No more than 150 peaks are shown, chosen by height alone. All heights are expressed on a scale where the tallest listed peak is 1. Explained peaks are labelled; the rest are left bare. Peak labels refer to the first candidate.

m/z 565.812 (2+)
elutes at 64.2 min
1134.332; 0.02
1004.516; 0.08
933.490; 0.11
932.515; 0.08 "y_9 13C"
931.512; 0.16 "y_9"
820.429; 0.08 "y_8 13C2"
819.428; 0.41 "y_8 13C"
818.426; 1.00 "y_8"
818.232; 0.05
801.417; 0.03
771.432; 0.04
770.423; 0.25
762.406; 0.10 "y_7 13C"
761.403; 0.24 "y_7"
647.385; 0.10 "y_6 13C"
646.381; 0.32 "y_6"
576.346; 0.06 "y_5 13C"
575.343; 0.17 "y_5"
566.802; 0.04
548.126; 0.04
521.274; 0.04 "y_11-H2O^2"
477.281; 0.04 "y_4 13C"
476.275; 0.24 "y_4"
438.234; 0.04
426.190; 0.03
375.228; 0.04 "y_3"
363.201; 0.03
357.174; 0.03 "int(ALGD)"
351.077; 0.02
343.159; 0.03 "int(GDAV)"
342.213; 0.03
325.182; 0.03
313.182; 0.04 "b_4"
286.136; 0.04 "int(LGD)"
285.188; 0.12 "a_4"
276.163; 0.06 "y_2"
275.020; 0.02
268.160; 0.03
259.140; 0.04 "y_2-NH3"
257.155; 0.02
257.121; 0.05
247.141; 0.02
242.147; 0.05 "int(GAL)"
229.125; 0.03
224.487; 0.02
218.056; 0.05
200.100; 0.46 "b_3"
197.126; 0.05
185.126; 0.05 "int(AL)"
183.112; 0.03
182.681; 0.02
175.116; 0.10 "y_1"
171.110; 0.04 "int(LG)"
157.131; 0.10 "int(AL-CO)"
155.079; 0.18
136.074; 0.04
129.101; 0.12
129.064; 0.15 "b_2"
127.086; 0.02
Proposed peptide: AGALGDAVTVTR (99%)
Mods: none; Molecular formula: C47H83N15O17; Calculated mass: 1129.6091 Da; Matched intensity: 74%; Bonds covered: 10 of 11

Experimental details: Recorded for this sample: organism: Nicotiana benthamiana. Protease: trypsin. The spectra come from Orbitrap Exploris 480, and fragmentation was by HCD.